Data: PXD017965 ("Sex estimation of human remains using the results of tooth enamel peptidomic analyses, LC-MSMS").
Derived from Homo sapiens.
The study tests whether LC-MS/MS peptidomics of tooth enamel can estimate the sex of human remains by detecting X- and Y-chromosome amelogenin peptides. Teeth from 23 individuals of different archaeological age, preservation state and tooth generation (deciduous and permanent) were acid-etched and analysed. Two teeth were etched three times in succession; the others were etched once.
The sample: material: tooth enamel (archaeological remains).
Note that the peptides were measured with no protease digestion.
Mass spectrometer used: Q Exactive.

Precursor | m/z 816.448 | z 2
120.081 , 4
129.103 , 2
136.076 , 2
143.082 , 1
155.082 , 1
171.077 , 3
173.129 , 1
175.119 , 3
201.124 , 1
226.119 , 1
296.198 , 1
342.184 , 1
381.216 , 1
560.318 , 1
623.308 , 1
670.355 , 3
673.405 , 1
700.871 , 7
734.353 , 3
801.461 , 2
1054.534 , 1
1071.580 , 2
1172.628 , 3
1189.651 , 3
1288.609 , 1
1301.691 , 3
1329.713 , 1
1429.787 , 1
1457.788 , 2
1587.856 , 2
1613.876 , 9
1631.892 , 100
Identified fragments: 175.119 y1 +R, 560.318 y5, 673.405 y6 +L, 801.461 y7 +Q, 1189.651 y10 +TMR, 201.124 b2 +LS, 1329.713 b12, 1457.788 b13 +Q, 1071.580 y9-17, 1172.628 y10-17, 296.198 b3-18, 173.129 a2, 1429.787 a13, 1631.892 parent
Proposed peptide: LSLETMRQLGSLQR - 90%
Modified residues: none | Elemental formula: C68H122N22O22S | Calculated mass: 1630.8825 Da | Matched intensity: 73% | Protein: Ameloblastin (AMBN, Q9NP70) | Protein positions: 42-55 | Species: Homo sapiens | Stretches of unproven order: L1-S2, L3-E4, T5-R7, G10-L12